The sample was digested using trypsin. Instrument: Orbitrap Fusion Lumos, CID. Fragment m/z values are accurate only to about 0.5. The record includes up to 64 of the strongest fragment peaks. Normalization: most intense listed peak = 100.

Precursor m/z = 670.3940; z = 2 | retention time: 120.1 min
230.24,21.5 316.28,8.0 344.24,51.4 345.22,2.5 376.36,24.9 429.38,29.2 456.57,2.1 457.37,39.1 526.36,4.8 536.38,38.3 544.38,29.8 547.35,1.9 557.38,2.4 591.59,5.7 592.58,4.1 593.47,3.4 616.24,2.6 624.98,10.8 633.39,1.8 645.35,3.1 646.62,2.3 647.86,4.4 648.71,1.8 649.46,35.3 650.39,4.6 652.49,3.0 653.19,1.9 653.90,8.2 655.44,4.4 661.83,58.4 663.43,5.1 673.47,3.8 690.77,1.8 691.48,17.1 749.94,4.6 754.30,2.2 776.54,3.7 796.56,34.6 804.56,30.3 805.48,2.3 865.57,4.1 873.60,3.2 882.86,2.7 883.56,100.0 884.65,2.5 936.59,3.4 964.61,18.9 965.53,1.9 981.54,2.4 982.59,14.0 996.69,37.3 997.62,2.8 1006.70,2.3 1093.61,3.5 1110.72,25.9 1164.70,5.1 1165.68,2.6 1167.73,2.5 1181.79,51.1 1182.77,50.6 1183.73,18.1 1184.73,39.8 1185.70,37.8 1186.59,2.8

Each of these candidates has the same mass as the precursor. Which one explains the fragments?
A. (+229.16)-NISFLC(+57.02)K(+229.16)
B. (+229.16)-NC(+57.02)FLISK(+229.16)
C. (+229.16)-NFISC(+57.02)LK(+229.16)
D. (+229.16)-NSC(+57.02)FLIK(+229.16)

(+229.16)-NISFLC(+57.02)K(+229.16), option A. b and y ions matched: 12 for A, 5 for B, 6 for C and 6 for D.

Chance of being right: 0.99
Peak labels: y1 376.36, y2 536.38, y3 649.46, y4 796.56, y5 883.56, y6 996.69, b1 344.24, b2 457.37, b3 544.38, b4 691.48, b5 804.56, b6 964.61, y5-H2O 865.57, b3-H2O 526.36, b4-H2O 673.47, a1 316.28, a2 429.38, a4 663.43, a5 776.54, a6 936.59, parent-H2O(2+) 661.83, y3 iso1 650.39, b5 iso1 805.48, y5 iso1 884.65, b6 iso1 965.53, y6 iso1 997.62